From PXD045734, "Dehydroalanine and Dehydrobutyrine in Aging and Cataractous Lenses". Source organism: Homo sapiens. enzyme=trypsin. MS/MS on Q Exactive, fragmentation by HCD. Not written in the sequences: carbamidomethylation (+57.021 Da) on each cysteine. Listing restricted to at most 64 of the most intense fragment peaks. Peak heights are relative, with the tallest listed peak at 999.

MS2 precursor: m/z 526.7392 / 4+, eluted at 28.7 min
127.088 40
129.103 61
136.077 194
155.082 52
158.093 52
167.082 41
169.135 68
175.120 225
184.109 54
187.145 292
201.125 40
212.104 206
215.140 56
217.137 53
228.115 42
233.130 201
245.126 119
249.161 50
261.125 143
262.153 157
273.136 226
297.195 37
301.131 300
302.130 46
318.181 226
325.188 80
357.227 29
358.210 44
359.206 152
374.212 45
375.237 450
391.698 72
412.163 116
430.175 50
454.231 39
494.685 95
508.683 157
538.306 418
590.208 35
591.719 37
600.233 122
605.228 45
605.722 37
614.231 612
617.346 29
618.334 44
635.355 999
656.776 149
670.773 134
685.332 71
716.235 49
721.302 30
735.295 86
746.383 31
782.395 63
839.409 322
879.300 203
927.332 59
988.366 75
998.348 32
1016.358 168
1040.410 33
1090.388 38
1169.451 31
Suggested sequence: HYECSSDHPNLQ[+0.9840]PYLSR, fairly confident, 95%
PTMs: deamidation on Q12
Formula: C90H130N26O31S
Calculated monoisotopic mass: 2102.9116 Da
Matched intensity: 74%
Bonds covered: 12 of 16
Precursor neutral mass: 2102.928 Da
Order not shown by the fragments: H1-Y2, S5-D7, P9-N10
Assigned peaks:
- 136.077: Y immonium
- 158.093: y(1)-17
- 175.120: y(1)
- 184.109: int PN-28
- 201.125: int LS
- 212.104: int PN
- 233.130: int PY-28
- 245.126: y(2)-17
- 261.125: int PY
- 262.153: y(2)
- 273.136: a(2)
- 301.131: b(2)
- 318.181: y(5)^2
- 325.188: int PNL
- 357.227: y(3)-18
- 358.210: y(3)-17
- 374.212: int PYL
- 375.237: y(3)
- 412.163: b(3)-18
- 430.175: b(3)
- 454.231: int PNLQ[+0.9840]
- 508.683: b(8)^2
- 538.306: y(4)
- 590.208: b(4)
- 605.228: b(10)-18^2
- 605.722: b(10)-17^2
- 614.231: b(10)^2
- 617.346: y(5)-18
- 618.334: y(5)-17
- 635.355: y(5)
- 670.773: b(11)^2
- 735.295: b(12)^2
- 746.383: y(6)-18
- 879.300: b(7)
- 988.366: a(8)
- 998.348: b(8)-18
- 1016.358: b(8)